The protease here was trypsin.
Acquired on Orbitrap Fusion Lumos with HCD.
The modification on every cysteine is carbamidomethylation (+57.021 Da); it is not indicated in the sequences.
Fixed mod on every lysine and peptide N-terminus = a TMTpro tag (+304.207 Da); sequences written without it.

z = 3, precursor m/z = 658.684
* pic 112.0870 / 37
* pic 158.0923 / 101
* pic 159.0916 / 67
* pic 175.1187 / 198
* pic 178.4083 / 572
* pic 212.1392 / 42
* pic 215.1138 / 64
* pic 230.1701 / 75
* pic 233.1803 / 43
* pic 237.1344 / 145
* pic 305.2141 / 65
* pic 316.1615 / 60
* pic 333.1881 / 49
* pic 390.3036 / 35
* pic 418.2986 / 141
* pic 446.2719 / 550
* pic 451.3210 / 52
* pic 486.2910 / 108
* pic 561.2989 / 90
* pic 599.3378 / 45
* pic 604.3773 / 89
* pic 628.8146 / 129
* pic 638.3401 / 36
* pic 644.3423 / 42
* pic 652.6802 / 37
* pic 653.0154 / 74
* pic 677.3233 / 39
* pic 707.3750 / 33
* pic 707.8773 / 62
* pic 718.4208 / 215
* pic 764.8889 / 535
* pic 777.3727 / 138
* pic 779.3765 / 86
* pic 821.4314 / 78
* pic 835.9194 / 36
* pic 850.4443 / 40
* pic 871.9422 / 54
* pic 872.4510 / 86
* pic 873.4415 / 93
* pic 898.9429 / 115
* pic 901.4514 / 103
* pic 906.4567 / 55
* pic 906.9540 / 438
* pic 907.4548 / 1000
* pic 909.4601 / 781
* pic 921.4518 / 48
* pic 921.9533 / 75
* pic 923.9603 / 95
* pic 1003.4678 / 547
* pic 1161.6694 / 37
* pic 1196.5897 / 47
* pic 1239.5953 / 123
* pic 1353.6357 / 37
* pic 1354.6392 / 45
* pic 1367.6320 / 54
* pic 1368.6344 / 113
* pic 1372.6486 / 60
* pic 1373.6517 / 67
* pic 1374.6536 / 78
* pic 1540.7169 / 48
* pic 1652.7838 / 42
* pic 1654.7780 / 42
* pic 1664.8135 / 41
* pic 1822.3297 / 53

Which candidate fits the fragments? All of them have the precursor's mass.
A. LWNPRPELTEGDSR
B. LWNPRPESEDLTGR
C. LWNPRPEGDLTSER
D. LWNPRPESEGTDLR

The answer is B.

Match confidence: high, 99%
Peak identities: 112.0870 immonium R-NH3 | 158.0923 y1-NH3 | 159.0916 immonium W | 175.1187 y1 | 215.1138 y2-NH3 | 305.2141 intact tag | 316.1615 y3-NH3 | 333.1881 y3 | 390.3036 a1 | 418.2986 b1 | 446.2719 y4 | 486.2910 b5++ | 561.2989 y5 | 599.3378 b7++ | 604.3773 b2 | 628.8146 y11++ | 652.6802 precursor-H2O+++ | 653.0154 precursor-H2O+++ M+1 | 677.3233 y12-NH3++ | 707.3750 b9++ | 718.4208 b3 | 764.8889 b10++ | 777.3727 y7 | 821.4314 b11++ | 1003.4678 y9 | 1239.5953 y11-NH3 | 1353.6357 y12-NH3 | 1354.6392 y12-NH3 M+1